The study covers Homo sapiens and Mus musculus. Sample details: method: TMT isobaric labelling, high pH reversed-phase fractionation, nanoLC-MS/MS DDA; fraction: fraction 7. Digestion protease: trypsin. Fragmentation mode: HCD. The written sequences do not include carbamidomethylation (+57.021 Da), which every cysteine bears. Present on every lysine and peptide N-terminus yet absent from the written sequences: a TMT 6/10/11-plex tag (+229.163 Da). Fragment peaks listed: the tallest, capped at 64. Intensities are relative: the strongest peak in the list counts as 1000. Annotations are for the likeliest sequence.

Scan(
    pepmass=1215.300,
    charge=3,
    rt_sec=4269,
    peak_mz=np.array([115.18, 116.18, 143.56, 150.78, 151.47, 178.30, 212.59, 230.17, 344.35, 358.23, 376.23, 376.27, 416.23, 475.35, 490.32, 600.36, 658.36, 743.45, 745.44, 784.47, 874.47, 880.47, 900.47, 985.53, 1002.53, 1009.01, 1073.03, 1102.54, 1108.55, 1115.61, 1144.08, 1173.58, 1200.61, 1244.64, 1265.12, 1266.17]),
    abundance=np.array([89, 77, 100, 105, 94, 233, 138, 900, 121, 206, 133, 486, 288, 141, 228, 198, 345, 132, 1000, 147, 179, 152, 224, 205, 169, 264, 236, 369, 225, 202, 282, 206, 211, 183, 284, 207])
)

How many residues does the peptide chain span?
It has 27 residues.

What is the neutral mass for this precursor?
Computed: 3642.878 Da. Method: (m/z − 1.00728) × 3.

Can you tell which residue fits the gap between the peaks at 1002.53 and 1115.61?
They sit 113.08 apart, and that matches leucine or isoleucine (L/I) (residue mass 113.08).

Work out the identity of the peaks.
376.27 (y1 +K); 490.32 (y2 +N); 745.44 (y5 +PSA); 874.47 (y6 +E); 1002.53 (y7 +Q); 1115.61 (y8 +I); 1244.64 (y9 +E); 416.23 (b2 +GE); 658.36 (b4 +IE); 900.47 (b6 +IE); 1102.54 (b8 +SD); 1173.58 (b9 +A); 1073.03 (b15 2+); 1108.55 (b16 2+ +A); 1144.08 (b17 2+ +A); 1200.61 (b18 2+ +I); 1265.12 (b19 2+ +E); 985.53 (y7-NH3); 230.17 (tag ion)

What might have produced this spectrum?
GEIEIESDAPMKEQEAAIEIQEPSANK (0.99)

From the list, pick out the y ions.
y1, y2, y5, y6, y7, y8 and y9.

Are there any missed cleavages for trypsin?
Cleavage was missed after K12, for a total of 1.

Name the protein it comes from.
PHD finger protein 3 (Phf3, B2RQG2, Mus musculus), residues 1036 to 1062.

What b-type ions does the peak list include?
b2, b4, b6, b8, b9, b15, b16, b17, b18 and b19.